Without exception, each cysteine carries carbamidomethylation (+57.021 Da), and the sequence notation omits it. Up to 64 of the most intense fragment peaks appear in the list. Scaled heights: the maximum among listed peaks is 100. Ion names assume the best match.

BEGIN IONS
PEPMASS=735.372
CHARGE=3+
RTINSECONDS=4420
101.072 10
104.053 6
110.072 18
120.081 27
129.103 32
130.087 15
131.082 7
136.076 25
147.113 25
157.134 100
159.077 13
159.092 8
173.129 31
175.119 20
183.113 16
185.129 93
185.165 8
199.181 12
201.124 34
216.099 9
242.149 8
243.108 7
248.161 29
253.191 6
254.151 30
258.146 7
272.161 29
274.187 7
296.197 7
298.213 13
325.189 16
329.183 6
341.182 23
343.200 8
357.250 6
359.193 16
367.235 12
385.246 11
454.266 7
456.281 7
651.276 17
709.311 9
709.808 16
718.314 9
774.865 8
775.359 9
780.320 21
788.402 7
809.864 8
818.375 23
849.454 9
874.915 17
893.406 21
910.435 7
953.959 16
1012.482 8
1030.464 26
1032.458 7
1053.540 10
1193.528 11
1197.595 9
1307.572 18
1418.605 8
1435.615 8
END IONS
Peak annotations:
  147.113 y1 +K
  248.161 y2 +T
  651.276 y5 +CNE
  780.320 y6 +E
  893.406 y7 +L
  1030.464 y8 +H
  1193.528 y9 +Y
  1307.572 y10 +N
  718.314 y11 2+ +Q
  774.865 y12 2+ +I
  818.375 y13 2+ +S
  874.915 y14 2+ +L
  910.435 y15 2+ +A
  953.959 y16 2+ +S
  185.129 b2 +AL
  298.213 b3 +L
  385.246 b4 +S
  456.281 b5 +A
  129.103 y1-H2O
  130.087 y1-NH3
  359.193 y3-H2O
  1418.605 y11-NH3
  709.311 y11-H2O 2+
  709.808 y11-NH3 2+
  809.864 y13-NH3 2+
  367.235 b4-H2O
  157.134 a2
  357.250 a4
  131.082 int. SA-CO
  159.077 int. SA
  173.129 int. LS-CO
  183.113 int. LS-H2O
  201.124 int. LS
  242.149 int. IQ
  243.108 int. QN
  254.151 int. LSA-H2O
  272.161 int. LSA
  329.183 int. SIQ
  101.072 imm(Q)
  110.072 imm(H)
  136.076 imm(Y)
Rank 1: ALLSALSIQNYHLECNETK
Reliability: 99%
Modifications: only the fixed ones
Elemental formula: C95H154N26O32S
Explained intensity: 78%
Bond coverage: 15 of 18
From protein: Spectrin beta chain, non-erythrocytic 1 (SPTBN1, Q01082)
Protein's organism: Homo sapiens

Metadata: Source organism: Homo sapiens. Recorded for this sample: material: kidney tissue; method: LC-MS/MS, Q Exactive HF. Ions fragmented via HCD.